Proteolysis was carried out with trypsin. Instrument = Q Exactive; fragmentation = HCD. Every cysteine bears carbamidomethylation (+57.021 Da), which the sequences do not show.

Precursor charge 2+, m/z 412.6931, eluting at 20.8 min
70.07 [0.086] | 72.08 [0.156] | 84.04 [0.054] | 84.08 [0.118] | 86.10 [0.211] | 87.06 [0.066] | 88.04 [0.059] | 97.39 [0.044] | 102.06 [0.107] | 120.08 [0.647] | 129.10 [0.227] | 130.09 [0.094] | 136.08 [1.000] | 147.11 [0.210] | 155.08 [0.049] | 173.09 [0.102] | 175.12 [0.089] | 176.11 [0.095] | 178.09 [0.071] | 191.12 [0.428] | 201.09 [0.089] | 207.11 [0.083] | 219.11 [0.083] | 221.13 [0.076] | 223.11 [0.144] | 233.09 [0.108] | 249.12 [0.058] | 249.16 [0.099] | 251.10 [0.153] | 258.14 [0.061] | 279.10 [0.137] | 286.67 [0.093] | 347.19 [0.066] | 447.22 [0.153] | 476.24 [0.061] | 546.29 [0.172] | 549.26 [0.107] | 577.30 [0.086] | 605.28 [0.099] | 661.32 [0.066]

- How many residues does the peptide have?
  Residues: 8.

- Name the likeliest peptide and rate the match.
  YDVGGGEK (confident)

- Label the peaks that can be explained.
  136.08 [immonium Y], 129.10 [y1-H2O], 147.11 [y1], 546.29 [y6], 72.08 [immonium V], 447.22 [y5], 251.10 [a2], 279.10 [b2], 84.08 [immonium K-NH3], 102.06 [immonium E], 130.09 [y1-NH3], 661.32 [y7], 258.14 [y2-H2O], 88.04 [immonium D], 84.04 [immonium E-H2O]

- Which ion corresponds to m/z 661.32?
  The identity of the m/z 661.32 peak is y7: the last 7 residues (DVGGGEK), charge 1+.

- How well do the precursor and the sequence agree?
  The computed m/z is 412.6929; the error is therefore +0.5 ppm.

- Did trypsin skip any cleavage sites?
  Zero missed sites.